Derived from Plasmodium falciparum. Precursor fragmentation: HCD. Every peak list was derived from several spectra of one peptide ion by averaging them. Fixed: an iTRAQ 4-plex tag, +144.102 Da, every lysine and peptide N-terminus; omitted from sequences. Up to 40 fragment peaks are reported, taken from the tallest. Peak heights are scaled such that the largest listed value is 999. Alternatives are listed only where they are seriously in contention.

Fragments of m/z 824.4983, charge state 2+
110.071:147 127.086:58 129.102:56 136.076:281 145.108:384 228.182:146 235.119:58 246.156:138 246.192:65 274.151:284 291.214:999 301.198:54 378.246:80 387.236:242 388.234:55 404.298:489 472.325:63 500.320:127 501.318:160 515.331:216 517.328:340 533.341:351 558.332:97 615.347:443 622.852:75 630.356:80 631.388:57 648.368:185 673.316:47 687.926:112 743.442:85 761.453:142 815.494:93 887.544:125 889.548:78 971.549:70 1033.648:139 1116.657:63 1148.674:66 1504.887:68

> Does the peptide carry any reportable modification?
Nope.

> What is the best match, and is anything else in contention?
{"ELLDKLDELK": "99%"}

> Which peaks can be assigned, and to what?
y_1: 291.21
y_2: 404.30
b_4: 615.35
cleaved tag: 145.11
y_3: 533.34
y_6^2+: 517.33
b_1: 274.15
b_2: 387.24
y_3-H2O: 515.33
y_4: 648.37
LDK internal: 501.32
y_5: 761.45
y_6: 1033.65
a_1: 246.16
b_3: 500.32
b_5: 887.54
y_9^2+: 687.93
b_7^2+: 558.33
prec-H2O^2+: 815.49
y_5-H2O: 743.44
y_4-H2O: 630.36
b_8^2+: 622.85
y_7: 1148.67
a_3: 472.33
y_8^2+: 631.39
DK internal: 388.23

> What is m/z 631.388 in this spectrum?
m/z 631.388 is identified as y_8^2+, representing the last 8 residues (LDKLDELK), charge 2+.

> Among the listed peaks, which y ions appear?
y1, y2, y3, y4, y5, y6, y7, y8 and y9.